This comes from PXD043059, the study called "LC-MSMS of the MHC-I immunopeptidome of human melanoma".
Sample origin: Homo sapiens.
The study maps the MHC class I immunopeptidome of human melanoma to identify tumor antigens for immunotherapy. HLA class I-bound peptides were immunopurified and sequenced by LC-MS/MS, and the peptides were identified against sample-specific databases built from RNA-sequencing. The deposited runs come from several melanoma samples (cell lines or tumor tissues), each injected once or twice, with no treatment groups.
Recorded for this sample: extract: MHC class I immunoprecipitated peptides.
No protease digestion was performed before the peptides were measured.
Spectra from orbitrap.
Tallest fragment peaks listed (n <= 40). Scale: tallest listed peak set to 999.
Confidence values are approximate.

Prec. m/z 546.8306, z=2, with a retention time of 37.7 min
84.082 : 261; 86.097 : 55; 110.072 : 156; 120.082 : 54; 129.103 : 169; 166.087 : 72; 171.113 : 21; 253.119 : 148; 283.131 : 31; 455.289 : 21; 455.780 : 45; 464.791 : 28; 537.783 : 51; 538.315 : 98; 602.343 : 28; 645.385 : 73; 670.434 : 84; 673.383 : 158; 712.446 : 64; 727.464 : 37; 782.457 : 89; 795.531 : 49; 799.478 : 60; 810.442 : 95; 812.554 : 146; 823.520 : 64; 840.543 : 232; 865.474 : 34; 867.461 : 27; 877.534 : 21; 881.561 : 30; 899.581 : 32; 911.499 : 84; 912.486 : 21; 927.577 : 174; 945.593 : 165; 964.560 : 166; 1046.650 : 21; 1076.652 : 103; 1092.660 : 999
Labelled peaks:
m/z 84.082: imm. K-NH3
m/z 86.097: imm. L/I
m/z 120.082: imm. F
m/z 166.087: y1
m/z 253.119: y2
m/z 455.289: b9-H2O²⁺
m/z 455.780: b9-NH3²⁺
m/z 538.315: precursor-NH3²⁺
m/z 670.434: b6
m/z 727.464: b7
m/z 812.554: a8
m/z 823.520: b8-NH3
m/z 840.543: b8
m/z 877.534: y8
m/z 899.581: a9
m/z 927.577: b9
m/z 964.560: y9
m/z 1092.660: precursor
Likeliest peptide: KSARVKGLSF [98%]
Modified residues: none
Theoretical neutral mass: 1091.6451 Da
Precursor mass error: +1.4 ppm
Intensity explained: 63%
Bond coverage: 6 of 9
Protein match: Coatomer subunit alpha (COPA, P53621)
Taxon: Homo sapiens
Neutral mass: 1091.647 Da
Stretches of unproven order: A3-K6